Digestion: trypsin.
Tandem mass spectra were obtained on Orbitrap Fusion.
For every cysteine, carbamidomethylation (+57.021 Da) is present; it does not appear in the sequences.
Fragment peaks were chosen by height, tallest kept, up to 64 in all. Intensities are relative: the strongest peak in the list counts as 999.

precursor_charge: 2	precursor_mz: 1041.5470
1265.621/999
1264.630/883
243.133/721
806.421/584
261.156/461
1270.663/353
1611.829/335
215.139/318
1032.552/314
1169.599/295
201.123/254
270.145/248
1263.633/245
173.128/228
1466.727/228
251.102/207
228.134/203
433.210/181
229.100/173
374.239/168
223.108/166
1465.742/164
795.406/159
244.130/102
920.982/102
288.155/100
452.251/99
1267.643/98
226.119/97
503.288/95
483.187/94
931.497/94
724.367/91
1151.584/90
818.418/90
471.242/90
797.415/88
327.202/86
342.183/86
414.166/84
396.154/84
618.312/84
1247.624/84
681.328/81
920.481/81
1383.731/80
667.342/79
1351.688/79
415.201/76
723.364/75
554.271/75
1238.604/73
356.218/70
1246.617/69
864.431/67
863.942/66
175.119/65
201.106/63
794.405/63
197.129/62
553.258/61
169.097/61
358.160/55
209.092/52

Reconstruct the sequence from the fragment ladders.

Taking the precursor at m/z 1041.5470 with its charge of 2+, we get a neutral mass of 2081.079 Da.

We read the y series from the C-terminus, starting from water plus a proton (19.018):
y2 261.156: +242.138 = a mass that would fit E + L/I, or K + N
y3 374.239: +113.083 = L/I
y4 503.288: +129.049 = E
y5 618.312: +115.024 = D
y7 818.418: +200.106 = a mass that would fit L/I + S, or T + V
y8 931.497: +113.079 = L/I
y9 1032.552: +101.055 = T
y10 1169.599: +137.047 = H
y11 1270.663: +101.064 = T
y12 1383.731: +113.068 = L/I
y14 1611.829: +228.098 = a mass that would fit D + L/I, or E + V, or M + P, or N + N
Going from the last y ion to the whole peptide (MH+): 470.26 = a stretch of undetermined residues

b ions: N-terminus first, starting mass one proton (1.007):
b2 243.133: +242.126 = a mass that would fit E + L/I, or K + N
b3 356.218: +113.085 = L/I
b4 471.242: +115.024 = D
b 1151.584: +680.342 = a stretch of undetermined residues
b 1351.688: +200.104 = a mass that would fit L/I + S, or T + V

Joining the ladders at b 1351.688 and y 818.418: 87.01 = S
Joining the ladders at b 1351.688 and y 618.312: 113.09 = L/I

Reading, N- to C-terminus: <242.126>LD<228.098>LTHTLSLDEL<242.138> (unresolved stretches are given as masses). L = Leu or Ile.

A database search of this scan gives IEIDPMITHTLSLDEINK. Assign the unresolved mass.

242.126 Da is IE, whose residues add up to 242.127.
228.098 Da is PM, whose residues add up to 228.093.
242.138 Da is NK, whose residues add up to 242.138.
Calculated mass 2081.071 Da; observed 2081.079 Da.

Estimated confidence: 99%
What each peak is:
  173.13 int. LS-CO
  201.11 int. PM-CO
  201.12 int. LS
  215.14 a2
  228.13 int. IN
  229.10 int. PM
  243.13 b2
  244.13 y2-NH3
  261.16 y2
  342.18 int. PMI
  356.22 b3
  358.16 int. EID
  374.24 y3
  471.24 b4
  503.29 y4
  618.31 y5
  667.34 b12-H2O++
  681.33 b6-H2O
  794.41 b7-H2O
  797.42 y14-H2O++
  806.42 y14++
  818.42 y7
  863.94 y15++
  920.48 y16++
  920.98 y16++ 13C
  931.50 y8
  1032.55 y9
  1151.58 b10
  1169.60 y10
  1270.66 y11
  1351.69 b12
  1383.73 y12
  1611.83 y14